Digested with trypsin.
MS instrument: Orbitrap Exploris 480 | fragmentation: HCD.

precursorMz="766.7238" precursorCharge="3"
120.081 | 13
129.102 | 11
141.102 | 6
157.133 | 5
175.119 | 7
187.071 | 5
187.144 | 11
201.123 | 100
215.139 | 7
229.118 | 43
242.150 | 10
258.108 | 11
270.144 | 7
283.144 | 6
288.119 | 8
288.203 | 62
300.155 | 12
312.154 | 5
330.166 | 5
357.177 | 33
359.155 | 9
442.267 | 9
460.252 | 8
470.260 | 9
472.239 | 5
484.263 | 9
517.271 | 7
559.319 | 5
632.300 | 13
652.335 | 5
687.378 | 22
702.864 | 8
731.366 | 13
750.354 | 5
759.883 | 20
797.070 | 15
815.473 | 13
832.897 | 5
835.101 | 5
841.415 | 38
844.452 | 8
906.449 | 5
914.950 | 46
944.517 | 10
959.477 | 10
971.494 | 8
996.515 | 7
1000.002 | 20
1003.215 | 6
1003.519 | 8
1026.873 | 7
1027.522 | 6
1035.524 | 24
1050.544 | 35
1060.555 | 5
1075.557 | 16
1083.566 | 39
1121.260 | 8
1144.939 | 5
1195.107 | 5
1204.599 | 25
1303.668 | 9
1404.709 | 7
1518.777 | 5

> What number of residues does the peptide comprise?
It has 21 residues.

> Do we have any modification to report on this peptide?
No, none.

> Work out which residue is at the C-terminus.
It is arginine (R).

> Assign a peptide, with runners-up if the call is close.
DIAGLFYNTVEMEKGAVGDIR
Est. probability: 99%
Alternative assignments: none in contention

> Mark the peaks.
201.123: a2 | 288.203: y2 | 914.950: y16²⁺ | 229.118: b2 | 841.415: y15²⁺ | 357.177: b4 | 1204.599: y11 | 1035.524: y19²⁺ | 687.378: y7 | 759.883: y14²⁺ | 1000.002: y18²⁺ | 1075.557: y10 | 120.081: F immonium | 815.473: y8 | 300.155: b3 | 242.150: int IAG | 944.517: y9 | 442.267: a5 | 1303.668: y12 | 470.260: b5 | 460.252: y4 | 702.864: y13²⁺ | 971.494: y17²⁺ | 175.119: y1 | 1404.709: y13 | 652.335: y12²⁺ | 832.897: y15-NH3²⁺ | 559.319: y5
Probably co-isolated: ITDAAIVAAATLSDRYISDRFLPDKAVDLVDEAAAR, charge 5, m/z 767.41; its peaks: 215.139: b2 | 330.166: b3 | 472.239: b5 | 517.271: y5 | 632.300: y6 | 731.366: y7 | 844.452: y8 | 959.477: y9